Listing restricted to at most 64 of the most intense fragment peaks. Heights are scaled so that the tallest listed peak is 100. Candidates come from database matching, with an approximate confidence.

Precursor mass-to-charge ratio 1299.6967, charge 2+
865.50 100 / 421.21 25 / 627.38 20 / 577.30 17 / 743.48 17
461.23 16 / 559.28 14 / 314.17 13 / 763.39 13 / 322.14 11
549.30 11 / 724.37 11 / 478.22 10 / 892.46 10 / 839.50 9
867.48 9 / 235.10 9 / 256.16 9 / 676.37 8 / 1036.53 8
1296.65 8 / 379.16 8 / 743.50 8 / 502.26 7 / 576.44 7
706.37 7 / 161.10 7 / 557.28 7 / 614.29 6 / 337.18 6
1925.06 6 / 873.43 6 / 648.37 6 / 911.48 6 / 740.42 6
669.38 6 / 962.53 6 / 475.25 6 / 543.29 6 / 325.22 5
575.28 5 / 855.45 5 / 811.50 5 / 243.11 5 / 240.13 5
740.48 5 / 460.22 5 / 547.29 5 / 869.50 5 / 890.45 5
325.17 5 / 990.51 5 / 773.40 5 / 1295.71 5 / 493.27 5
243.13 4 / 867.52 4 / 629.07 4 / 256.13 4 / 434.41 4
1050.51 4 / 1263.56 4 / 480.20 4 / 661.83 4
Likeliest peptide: SYAVVGVPPDIMGIGPAYAIPAALQK (0.90)
PTMs: none
Calculated monoisotopic mass: 2597.3927 Da
Bonds covered: 7 of 25
Neutral mass: 2597.379 Da
Interpreted peaks:
627.38,y6
740.48,y7 +I
811.50,y8 +A
322.14,b3 +SYA
421.21,b4 +V
577.30,b6 +VG
676.37,b7 +V
1295.71,y13-NH3
648.37,y13-NH3^2
502.26,b5-H2O
559.28,b6-H2O
549.30,a6
240.13,internal-PAA

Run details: The sample derives from Rattus norvegicus. Experimental condition: strain: Sprague-Dawley; material: liver tissue. Digestion protease: trypsin. Instrument: impact II.